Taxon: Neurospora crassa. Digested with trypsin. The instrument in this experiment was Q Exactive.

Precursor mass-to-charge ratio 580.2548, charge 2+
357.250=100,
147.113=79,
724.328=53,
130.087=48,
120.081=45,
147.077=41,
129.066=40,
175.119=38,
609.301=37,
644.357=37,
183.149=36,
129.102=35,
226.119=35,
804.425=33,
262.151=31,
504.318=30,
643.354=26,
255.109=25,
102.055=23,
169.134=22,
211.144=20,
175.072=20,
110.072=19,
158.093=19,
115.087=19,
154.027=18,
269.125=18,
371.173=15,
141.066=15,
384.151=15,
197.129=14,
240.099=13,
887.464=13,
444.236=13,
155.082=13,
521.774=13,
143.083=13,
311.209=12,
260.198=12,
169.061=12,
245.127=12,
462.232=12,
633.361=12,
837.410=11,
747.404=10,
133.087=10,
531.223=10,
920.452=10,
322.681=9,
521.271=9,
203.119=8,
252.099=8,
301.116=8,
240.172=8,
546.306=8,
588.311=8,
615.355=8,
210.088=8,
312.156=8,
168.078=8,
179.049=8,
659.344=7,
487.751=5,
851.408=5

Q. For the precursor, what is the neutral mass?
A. 1158.495 Da, which is the difference m/z − 1.00728 multiplied by 2.

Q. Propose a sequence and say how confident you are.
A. SST[Phospho]GNEFPIK
Assignment confidence: near certain, 99%

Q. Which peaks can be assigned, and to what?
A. 147.113 is y1; 260.198 is y2; 357.250 is y3; 504.318 is y4; 633.361 is y5; 747.404 is y6; 804.425 is y7; 175.072 is b2; 129.102 is y1-18; 130.087 is y1-17; 615.355 is y5-18; 887.464 is y8-98; 444.236 is y8-98^2; 487.751 is y9-98^2; 147.077 is a2; 301.116 is internal GNE; 102.055 is imm E; 120.081 is imm F

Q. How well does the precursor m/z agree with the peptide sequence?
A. Theory gives m/z 580.2552; the error is then -0.7 ppm.